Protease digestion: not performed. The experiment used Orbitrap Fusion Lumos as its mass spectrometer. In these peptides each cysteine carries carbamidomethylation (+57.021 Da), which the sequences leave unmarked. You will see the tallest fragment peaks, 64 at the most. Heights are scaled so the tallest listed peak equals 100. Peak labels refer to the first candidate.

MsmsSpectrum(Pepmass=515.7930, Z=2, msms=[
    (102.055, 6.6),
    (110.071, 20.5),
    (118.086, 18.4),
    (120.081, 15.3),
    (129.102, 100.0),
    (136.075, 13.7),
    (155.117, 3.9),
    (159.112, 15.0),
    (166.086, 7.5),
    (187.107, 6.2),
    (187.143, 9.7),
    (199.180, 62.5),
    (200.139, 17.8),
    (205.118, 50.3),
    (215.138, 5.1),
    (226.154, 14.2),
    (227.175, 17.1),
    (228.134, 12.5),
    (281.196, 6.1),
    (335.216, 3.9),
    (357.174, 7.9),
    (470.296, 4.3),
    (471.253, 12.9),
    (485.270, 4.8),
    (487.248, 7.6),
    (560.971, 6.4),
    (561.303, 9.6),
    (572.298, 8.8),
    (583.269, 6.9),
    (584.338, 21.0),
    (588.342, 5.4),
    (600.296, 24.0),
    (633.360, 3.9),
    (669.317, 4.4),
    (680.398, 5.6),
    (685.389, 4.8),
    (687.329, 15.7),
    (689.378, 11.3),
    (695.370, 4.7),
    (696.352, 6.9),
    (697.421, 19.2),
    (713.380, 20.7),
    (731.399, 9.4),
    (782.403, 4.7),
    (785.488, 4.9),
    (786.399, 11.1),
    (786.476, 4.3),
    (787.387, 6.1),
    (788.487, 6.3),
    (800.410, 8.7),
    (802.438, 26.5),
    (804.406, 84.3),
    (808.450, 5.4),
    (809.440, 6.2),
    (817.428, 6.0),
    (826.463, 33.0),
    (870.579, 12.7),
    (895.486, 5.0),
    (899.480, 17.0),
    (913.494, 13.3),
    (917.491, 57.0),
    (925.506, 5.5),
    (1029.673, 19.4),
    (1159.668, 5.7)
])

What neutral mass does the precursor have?
1029.571 Da, which is the difference m/z − 1.00728 multiplied by 2.

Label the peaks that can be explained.
y1+ = 118.086; y2+ = 205.118; y6+ = 689.378; y7+ = 804.406; y8+ = 917.491; b2+ = 227.175; b4+ = 470.296; b5+ = 584.338; b6+ = 697.421; b7+ = 826.463; b8+ = 913.494; y2-H2O+ = 187.107; y7-H2O+ = 786.399; y7-NH3+ = 787.387; y8-H2O+ = 899.480; b6-NH3+ = 680.398; b7-H2O+ = 808.450; b7-NH3+ = 809.440; b8-H2O+ = 895.486; a2+ = 199.180; int. NL-CO = 200.139; int. NL = 228.134; int. NLE = 357.174; int. LDKN = 471.253; int. KNLE = 485.270; immonium E = 102.055

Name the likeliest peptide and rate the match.
#1 ILDKNLESV (99%)